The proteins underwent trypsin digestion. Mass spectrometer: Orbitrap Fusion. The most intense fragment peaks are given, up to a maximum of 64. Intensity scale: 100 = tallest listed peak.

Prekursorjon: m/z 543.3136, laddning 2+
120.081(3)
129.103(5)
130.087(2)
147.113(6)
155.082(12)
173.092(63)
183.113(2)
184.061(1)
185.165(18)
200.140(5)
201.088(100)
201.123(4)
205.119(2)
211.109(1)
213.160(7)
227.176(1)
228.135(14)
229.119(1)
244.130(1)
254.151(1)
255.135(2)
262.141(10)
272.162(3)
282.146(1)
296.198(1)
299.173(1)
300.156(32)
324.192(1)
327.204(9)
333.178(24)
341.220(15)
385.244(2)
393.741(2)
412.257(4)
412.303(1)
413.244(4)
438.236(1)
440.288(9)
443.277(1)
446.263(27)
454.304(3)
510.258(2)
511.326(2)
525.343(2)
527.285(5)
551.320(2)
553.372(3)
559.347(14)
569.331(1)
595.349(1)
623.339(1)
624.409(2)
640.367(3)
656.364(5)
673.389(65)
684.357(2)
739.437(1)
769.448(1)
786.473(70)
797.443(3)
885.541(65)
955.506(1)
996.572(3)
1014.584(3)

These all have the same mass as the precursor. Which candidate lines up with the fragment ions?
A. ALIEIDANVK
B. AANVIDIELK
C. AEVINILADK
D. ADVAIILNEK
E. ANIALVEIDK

C
b and y ion matches: 2 for A, 2 for B, 16 for C, 2 for D and 4 for E.

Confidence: high
Fragment annotation:
201.09 b2
786.47 y7
673.39 y6
885.54 y8
173.09 a2
300.16 b3
446.26 y4
333.18 y3
185.17 int(VI-CO)
341.22 int(INI)
559.35 y5
228.14 int(IN)
262.14 y2
327.20 int(VIN)
440.29 int(VINI)
213.16 int(VI)
147.11 y1
200.14 int(IN-CO)
129.10 y1-H2O
656.36 y6-NH3
527.29 b5
412.26 int(NILA)
201.12 int(EV-CO)
413.24 b4
640.37 b6
454.30 int(INIL)
272.16 a3
996.57 y9-H2O
1014.58 y9
130.09 y1-NH3
510.26 b5-NH3
393.74 y7^2
385.24 a4
244.13 y2-H2O
229.12 int(EV)
443.28 y8^2
623.34 b6-NH3
769.45 y7-NH3
282.15 b3-H2O
211.11 int(EV-H2O)
227.18 int(IL)